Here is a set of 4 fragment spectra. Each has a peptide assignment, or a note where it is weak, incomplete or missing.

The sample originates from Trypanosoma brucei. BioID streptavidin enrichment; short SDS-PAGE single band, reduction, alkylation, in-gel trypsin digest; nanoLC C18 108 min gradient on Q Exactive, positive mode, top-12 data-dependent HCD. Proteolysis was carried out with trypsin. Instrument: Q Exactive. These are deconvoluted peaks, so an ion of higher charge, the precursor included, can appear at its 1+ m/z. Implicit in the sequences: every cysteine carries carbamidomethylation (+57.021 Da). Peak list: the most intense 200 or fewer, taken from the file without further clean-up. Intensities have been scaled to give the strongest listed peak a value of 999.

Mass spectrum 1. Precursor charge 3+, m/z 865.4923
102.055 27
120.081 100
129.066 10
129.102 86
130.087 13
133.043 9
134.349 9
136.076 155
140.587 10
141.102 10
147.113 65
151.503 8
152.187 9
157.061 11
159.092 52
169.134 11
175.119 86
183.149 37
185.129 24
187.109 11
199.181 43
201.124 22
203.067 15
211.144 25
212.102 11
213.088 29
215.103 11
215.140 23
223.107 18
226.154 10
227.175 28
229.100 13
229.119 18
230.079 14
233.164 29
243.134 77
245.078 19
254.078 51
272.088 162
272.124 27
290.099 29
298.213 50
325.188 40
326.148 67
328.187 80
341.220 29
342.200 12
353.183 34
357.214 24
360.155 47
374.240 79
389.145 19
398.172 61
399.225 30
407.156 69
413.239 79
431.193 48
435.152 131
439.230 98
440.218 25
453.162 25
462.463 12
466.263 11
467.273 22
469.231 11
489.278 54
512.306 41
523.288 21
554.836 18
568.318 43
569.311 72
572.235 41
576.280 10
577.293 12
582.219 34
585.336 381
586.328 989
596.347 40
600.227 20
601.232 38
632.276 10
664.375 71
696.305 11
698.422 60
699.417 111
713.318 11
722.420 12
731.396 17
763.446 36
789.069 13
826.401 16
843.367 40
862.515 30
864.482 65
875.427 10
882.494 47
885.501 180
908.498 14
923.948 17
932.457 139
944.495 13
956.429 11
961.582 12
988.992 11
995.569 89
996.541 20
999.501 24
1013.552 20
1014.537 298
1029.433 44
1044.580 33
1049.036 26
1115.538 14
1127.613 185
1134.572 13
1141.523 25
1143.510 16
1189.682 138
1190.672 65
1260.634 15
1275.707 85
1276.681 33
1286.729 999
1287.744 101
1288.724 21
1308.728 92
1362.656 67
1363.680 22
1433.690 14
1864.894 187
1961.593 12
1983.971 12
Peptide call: KEVVEPVTILEAPPMVVVGIVGYR
Confidence: 90%
Competing matches: nothing close
PTMs: none
Elemental formula: C120H200N28O33S
Error: -0.1 ppm
Backbone bonds with an ion: 11 of 23
Residues whose order the peaks leave open: K1-V3, V4-T8, E11-A12, P14-M15, G19-Y23
Peak identities:
E immonium 102.055
Y immonium 136.076
y1+ 175.119
internal-VVV 298.213
internal-EVV 328.187
b3+ 357.214
b10++ 554.836
y6+ 664.375
y7+ 763.446
y8+ 862.515
b8+ 882.494
y9+ 961.582
b9+ 995.569
y11+ 1189.682
y12+ 1286.729
b12+ 1308.728

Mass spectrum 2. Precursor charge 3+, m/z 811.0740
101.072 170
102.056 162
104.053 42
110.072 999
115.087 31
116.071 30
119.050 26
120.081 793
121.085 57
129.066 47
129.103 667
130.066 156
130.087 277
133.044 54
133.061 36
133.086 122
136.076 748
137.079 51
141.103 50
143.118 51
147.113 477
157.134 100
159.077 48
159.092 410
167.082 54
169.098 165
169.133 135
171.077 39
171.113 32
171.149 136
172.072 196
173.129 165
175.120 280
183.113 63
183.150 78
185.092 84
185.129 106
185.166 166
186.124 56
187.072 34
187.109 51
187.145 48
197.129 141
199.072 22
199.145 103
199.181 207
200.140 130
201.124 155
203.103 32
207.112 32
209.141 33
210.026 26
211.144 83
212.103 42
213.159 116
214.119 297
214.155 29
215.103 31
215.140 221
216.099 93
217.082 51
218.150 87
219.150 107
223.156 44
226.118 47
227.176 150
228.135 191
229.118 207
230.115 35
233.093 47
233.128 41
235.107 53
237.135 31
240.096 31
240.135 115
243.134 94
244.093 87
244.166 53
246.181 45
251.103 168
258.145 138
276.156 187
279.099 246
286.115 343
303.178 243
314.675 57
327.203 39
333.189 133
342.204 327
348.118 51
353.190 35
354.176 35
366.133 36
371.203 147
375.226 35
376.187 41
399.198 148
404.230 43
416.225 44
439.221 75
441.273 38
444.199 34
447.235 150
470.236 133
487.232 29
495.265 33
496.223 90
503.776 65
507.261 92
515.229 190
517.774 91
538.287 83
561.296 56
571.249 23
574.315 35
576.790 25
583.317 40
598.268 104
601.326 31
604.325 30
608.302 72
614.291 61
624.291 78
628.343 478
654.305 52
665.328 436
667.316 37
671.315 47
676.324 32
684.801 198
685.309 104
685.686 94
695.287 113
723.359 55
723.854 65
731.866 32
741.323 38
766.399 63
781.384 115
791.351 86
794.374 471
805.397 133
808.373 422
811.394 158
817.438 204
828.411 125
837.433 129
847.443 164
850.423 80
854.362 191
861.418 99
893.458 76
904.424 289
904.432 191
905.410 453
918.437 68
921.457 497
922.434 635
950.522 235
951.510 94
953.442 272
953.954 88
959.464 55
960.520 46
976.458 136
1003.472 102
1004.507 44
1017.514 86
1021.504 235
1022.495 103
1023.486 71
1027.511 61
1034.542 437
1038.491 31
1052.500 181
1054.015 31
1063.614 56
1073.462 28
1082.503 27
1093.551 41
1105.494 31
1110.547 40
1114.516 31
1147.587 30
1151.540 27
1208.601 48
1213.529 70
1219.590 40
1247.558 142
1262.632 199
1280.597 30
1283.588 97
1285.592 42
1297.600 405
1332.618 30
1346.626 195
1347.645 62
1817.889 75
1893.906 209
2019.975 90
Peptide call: DYVHVCDLASAHILALDYVEK
Confidence: 90%
Competing matches: nothing close
PTMs: only the fixed ones
Elemental formula: C109H167N27O34S
Error: +4.6 ppm
Backbone bonds with an ion: 13 of 20
From protein: UDP-glucose 4-epimerase (Tb11.02.0330, Q386N7)
Protein's organism: Trypanosoma brucei
Residues whose order the peaks leave open: D1-Y2, C6-A9, S10-H12, L16-D17
Peak identities:
E immonium 102.056
H immonium 110.072
y1-H2O+ 129.103
y2-NH3++ 130.066
y1-NH3+ 130.087
C(cam) immonium 133.044
Y immonium 136.076
Y immonium 13C 137.079
y1+ 147.113
internal-ASA-H2O 212.103
internal-ASA 230.115
a2+ 251.103
y2-H2O+ 258.145
y2+ 276.156
b2+ 279.099
y3+ 375.226
a4+ 487.232
b4+ 515.229
y4+ 538.287
b5+ 614.291
b12++ 684.801
b12++ 13C 685.309
y6+ 766.399
parent-NH3+++ 805.397
y7+ 837.433
y8+ 950.522
y18++ 1027.511
y9+ 1063.614
b9+ 1073.462
b11-H2O+ 1213.529
y16+ 1817.889
b17+ 1893.906
Probably co-isolated: GNNTHGNILLLDFVQEGTCTVK [z=3] - b2+ 172.072, y2+ 246.181, b3+ 286.115, y4+ 507.261, y6+ 665.328, b7+ 695.287, y7+ 794.374, b8+ 808.373, b9+ 921.457, y8+ 922.434, y9+ 1021.504, b10+ 1034.542, y11+ 1283.588

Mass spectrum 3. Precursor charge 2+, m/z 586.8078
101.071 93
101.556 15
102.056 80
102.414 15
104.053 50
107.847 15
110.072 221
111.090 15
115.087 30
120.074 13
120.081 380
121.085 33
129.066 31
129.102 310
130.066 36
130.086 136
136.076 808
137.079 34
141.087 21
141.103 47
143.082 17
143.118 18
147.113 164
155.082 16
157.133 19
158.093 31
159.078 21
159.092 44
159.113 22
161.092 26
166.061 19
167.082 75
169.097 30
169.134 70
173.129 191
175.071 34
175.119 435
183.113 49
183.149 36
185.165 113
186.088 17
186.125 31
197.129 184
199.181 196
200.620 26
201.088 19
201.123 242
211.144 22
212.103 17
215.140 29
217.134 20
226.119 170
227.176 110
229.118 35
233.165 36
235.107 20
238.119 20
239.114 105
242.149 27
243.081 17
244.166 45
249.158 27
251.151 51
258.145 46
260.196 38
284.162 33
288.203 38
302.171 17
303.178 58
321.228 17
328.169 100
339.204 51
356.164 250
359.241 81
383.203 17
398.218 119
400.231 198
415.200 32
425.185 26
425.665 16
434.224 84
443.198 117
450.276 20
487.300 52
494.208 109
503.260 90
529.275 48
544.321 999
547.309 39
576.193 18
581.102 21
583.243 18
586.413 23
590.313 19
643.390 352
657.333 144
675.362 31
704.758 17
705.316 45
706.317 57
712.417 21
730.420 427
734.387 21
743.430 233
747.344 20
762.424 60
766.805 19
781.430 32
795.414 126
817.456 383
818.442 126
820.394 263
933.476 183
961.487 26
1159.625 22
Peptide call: (-17.03)-QMLSSVGQALR
Confidence: 99%
Competing matches: nothing close
PTMs: cyclisation to pyroglutamate on the N-terminus
Elemental formula: C49H85N15O16S
Error: -0.8 ppm
Backbone bonds with an ion: 9 of 10
From protein: ATP-dependent RNA helicase, putative (Tb04.1D20.850, Q57XZ3)
Protein's organism: Trypanosoma brucei
Residues whose order the peaks leave open: Q1-M2
Peak identities:
Q immonium 101.071
M immonium 104.053
y1-NH3+ 158.093
y1+ 175.119
b2+ 243.081
y2+ 288.203
a3+ 328.169
b3+ 356.164
y3+ 359.241
a4+ 415.200
b4-H2O+ 425.185
b4+ 443.198
y4+ 487.300
y5+ 544.321
y6+ 643.390
y7-H2O+ 712.417
y7+ 730.420
y8+ 817.456

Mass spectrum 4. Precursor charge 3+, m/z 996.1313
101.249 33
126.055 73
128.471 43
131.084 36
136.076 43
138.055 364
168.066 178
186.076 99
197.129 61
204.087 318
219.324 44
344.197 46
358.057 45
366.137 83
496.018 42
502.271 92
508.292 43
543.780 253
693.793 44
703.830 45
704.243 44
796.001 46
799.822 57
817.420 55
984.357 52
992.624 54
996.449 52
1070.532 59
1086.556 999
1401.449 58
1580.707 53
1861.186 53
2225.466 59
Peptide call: GTPFVLGGGDGNEDNNAADVPTAGANQGTAAK
Confidence: 60%
Competing matches: none of these (40%)
Peak identities:
a2+ 131.084
internal-VP 197.129
internal-PFV 344.197
b5+ 502.271
y12++ 543.780
y9+ 817.420
y12+ 1086.556